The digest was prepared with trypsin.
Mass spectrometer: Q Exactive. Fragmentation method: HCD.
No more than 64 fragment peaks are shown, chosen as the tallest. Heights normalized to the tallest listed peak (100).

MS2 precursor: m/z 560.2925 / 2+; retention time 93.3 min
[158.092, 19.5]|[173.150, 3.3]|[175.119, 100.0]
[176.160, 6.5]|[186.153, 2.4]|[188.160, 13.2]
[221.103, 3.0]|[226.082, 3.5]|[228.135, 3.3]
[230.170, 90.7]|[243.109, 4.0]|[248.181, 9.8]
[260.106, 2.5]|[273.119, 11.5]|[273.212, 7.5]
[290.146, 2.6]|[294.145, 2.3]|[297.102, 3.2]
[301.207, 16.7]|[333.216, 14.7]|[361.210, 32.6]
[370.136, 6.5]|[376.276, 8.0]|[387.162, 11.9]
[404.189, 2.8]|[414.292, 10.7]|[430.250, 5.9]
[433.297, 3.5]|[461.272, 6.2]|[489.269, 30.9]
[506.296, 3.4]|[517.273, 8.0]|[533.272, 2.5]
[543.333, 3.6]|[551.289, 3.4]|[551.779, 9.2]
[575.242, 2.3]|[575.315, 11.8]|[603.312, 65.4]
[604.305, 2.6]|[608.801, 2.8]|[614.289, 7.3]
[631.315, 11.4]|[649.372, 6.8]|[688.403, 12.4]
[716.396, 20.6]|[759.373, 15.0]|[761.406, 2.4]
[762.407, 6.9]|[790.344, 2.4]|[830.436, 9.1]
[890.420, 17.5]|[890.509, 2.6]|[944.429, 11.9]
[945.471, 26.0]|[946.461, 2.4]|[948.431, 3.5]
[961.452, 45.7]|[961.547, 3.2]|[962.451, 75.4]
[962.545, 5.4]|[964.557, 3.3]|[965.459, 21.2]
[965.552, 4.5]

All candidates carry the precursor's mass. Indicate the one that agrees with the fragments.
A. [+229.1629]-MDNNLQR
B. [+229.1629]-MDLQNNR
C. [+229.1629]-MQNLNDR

C
Count of matched b and y ions: 4 for A, 4 for B and 12 for C.

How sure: high
What each peak is:
- y1-17, 158.092
- y1, 175.119
- int NL, 228.135
- cleaved tag, 230.170
- int QN, 243.109
- y2-17, 273.119
- y2, 290.146
- a1, 333.216
- b1, 361.210
- y3-17, 387.162
- y3, 404.189
- a2, 461.272
- b2, 489.269
- y4, 517.273
- precursor-18^2, 551.289
- precursor-17^2, 551.779
- a3, 575.315
- b3, 603.312
- y5-17, 614.289
- y5, 631.315
- a4, 688.403
- b4, 716.396
- y6, 759.373
- b5, 830.436
- b6, 945.471